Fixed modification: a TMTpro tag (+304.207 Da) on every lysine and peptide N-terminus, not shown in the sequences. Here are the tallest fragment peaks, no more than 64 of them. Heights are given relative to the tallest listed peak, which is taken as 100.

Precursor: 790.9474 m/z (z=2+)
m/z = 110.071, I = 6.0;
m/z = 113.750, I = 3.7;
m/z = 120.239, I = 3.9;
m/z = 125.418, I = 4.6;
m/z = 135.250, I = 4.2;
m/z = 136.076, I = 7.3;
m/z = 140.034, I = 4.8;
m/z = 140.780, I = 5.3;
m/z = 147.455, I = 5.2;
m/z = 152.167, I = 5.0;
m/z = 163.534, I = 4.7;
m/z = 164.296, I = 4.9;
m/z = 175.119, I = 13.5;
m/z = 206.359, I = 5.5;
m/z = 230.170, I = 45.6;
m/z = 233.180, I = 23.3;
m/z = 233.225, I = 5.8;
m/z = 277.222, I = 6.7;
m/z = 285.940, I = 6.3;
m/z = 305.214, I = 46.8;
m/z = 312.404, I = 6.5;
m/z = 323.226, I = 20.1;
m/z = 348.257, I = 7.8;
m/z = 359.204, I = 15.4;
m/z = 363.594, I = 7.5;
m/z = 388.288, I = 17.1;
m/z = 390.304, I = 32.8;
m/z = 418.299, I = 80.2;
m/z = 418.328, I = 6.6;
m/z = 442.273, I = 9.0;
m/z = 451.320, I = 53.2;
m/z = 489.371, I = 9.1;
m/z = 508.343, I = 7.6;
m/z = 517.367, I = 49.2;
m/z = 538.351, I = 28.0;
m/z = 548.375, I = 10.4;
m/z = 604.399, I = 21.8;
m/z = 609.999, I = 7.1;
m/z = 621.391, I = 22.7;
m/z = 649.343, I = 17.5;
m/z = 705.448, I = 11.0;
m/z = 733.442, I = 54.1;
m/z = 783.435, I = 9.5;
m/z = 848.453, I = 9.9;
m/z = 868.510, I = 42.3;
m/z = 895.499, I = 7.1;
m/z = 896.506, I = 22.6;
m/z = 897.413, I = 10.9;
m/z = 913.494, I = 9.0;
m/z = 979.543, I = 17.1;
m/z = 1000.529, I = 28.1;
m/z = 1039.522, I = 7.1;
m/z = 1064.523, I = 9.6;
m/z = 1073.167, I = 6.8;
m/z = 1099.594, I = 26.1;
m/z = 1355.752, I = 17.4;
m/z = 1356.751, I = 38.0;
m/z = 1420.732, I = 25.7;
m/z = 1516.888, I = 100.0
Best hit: LVSEYM(ox)SK (very high, 99%)
Mods: oxidation on M6 | Monoisotopic mass: 1579.8777 Da | Precursor mass error: +1.6 ppm | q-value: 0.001 | Species: Mus musculus | Order not shown by the fragments: none
Ions assigned: 136.076 (imm. Y) | 305.214 (intact tag) | 390.304 (a1) | 418.299 (b1) | 451.320 (y1) | 489.371 (a2) | 517.367 (b2) | 538.351 (y2) | 604.399 (b3) | 621.391 (y3-CH4SO) | 705.448 (a4) | 733.442 (b4) | 848.453 (y4) | 868.510 (a5) | 896.506 (b5) | 913.494 (y5-CH4SO) | 979.543 (b6-CH4SO) | 1000.529 (y6-CH4SO) | 1064.523 (y6) | 1099.594 (y7-CH4SO)

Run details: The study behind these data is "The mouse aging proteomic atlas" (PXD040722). Source species: Mus musculus. Recorded for this sample: strain: C57BL/6J; genotype: wild type; mixed in run: ages 6, 15, 24 and 30 months. The proteins underwent trypsin digestion. The instrument used was Orbitrap Fusion Lumos.